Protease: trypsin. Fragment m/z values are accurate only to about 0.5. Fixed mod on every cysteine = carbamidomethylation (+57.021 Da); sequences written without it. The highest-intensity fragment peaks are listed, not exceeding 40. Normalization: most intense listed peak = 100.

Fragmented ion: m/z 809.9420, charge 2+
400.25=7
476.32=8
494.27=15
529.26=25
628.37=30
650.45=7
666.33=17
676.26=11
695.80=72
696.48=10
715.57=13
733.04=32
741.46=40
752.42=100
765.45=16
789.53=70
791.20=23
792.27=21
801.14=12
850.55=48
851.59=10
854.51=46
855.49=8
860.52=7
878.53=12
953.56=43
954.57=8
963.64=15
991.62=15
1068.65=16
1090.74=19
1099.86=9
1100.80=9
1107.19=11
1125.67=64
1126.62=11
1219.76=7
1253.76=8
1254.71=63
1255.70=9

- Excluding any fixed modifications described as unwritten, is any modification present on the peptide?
  Yes, it bears a heavy SILAC label on K3 and a heavy SILAC label on R14.

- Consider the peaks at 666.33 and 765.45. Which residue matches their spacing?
  The difference is 99.12, which corresponds to valine (V), residue mass 99.07.

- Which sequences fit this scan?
  DLK(+8.01)EGDVLLVENTR(+10.01) - secure

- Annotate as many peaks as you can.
  400.25 y3, 476.32 b4-H2O, 494.27 b4, 529.26 y4, 628.37 y5, 666.33 b6, 695.80 y12^2+, 741.46 y6, 752.42 y13^2+, 765.45 b7, 801.14 prec-H2O^2+, 854.51 y7, 855.49 y7 M+1, 860.52 b8-H2O, 878.53 b8, 953.56 y8, 954.57 y8 M+1, 963.64 a9, 991.62 b9, 1068.65 y9, 1090.74 b10, 1125.67 y10, 1126.62 y10 M+1, 1219.76 b11, 1254.71 y11, 1255.70 y11 M+1

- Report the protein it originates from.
  Phosphoglycerate kinase (pgk, A6QF82), residues 106 to 119.

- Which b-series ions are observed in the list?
  b4, b6, b7, b8, b9, b10 and b11.

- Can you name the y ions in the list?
  y3, y4, y5, y6, y7, y8, y9, y10, y11, y12 and y13.